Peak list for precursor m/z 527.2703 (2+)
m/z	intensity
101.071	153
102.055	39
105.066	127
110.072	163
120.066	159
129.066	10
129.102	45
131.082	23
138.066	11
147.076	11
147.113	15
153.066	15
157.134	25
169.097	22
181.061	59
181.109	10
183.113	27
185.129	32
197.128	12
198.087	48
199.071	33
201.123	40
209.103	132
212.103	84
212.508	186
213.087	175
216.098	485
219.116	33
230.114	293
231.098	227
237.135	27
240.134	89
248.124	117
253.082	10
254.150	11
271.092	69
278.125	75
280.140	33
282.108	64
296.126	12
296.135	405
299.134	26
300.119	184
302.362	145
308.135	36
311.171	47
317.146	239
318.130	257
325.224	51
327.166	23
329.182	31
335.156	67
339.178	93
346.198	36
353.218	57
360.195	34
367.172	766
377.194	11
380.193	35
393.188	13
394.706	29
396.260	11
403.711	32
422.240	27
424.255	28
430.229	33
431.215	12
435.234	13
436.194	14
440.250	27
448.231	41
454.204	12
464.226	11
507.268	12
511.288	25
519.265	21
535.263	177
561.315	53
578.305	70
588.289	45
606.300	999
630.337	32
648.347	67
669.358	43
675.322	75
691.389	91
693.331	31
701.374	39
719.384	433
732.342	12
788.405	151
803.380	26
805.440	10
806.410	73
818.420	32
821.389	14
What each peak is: imm Q = 101.07, y1-H2O = 102.06, imm H = 110.07, y1 = 120.07, a2 = 131.08, internal AI-CO = 157.13, internal AP = 169.10, internal AH-CO = 181.11, internal IS-H2O = 183.11, internal AI = 185.13, internal SQ-H2O = 198.09, internal IS = 201.12, internal AH = 209.10, internal SQ = 216.10, y2-H2O = 230.11, y2-NH3 = 231.10, internal APA = 240.13, y2 = 248.12, b3-H2O = 278.13, internal AHA = 280.14, b3 = 296.14, internal APAA = 311.17, y3-H2O = 317.15, y3-NH3 = 318.13, internal ISQ = 329.18, y3 = 335.16, a4 = 339.18, internal PAAI = 353.22, b8(2+) = 360.20, b4 = 367.17, internal AHAP = 377.19, b9-H2O(2+) = 394.71, b9(2+) = 403.71, y4-H2O = 430.23, y4-NH3 = 431.22, internal PAAIS = 440.25, y9(2+) = 448.23, b5 = 464.23, a6 = 507.27, b6 = 535.26, a7 = 578.31, b7-H2O = 588.29, b7 = 606.30, y7-H2O = 669.36, a8 = 691.39, b8-H2O = 701.37, b8 = 719.38, b9-H2O = 788.41, b9 = 806.41
Peptide: SAHAPAAISQT (confidence 99%)
Modified residues: none; Chemical formula: C44H72N14O16; Error: +0.9 ppm; Share of listed intensity explained: 76%; Peptide ends: one end was not made by the enzyme

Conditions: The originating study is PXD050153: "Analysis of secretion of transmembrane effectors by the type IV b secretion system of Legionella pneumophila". Species sampled: Legionella pneumophila. Peptides were generated by digestion with trypsin. Data were collected with HCD fragmentation on Q Exactive.